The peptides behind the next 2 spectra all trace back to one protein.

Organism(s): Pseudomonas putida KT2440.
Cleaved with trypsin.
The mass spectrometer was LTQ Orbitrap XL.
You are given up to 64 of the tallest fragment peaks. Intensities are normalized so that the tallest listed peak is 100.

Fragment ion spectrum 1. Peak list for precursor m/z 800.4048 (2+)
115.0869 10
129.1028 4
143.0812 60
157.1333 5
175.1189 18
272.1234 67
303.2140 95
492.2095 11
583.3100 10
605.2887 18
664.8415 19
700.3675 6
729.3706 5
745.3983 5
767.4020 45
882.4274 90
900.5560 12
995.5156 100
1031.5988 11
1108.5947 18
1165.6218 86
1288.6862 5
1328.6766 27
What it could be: {"AAEYGLIDSVYDKR": "firm"}
Interpreted peaks:
115.0869: a2
143.0812: b2
175.1189: y1
272.1234: b3
303.2140: y2
492.2095: b5
583.3100: y10++
605.2887: b6
664.8415: y11++
700.3675: b7-H2O
729.3706: y12++
767.4020: y6
882.4274: y7
995.5156: y8
1108.5947: y9
1165.6218: y10
1328.6766: y11

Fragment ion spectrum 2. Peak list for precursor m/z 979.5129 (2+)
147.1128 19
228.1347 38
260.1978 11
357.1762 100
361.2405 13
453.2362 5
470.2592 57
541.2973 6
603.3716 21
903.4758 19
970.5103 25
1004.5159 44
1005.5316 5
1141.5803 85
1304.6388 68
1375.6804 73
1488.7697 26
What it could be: {"LNELLAYHTGQDLETIK": "firm"}
Interpreted peaks:
147.1128: y1
228.1347: b2
260.1978: y2
357.1762: b3
361.2405: y3
453.2362: b4-NH3
470.2592: b4
603.3716: y5
903.4758: y8
970.5103: precursor-H2O++
1004.5159: y9
1141.5803: y10
1304.6388: y11
1375.6804: y12
1488.7697: y13

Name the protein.
ATP-dependent Clp protease proteolytic subunit (clpP, Q88KJ0).

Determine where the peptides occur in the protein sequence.
LNELLAYHTGQDLETIK (166-182), AAEYGLIDSVYDKR (196-209).

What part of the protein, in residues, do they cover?
31/213 residues (15%).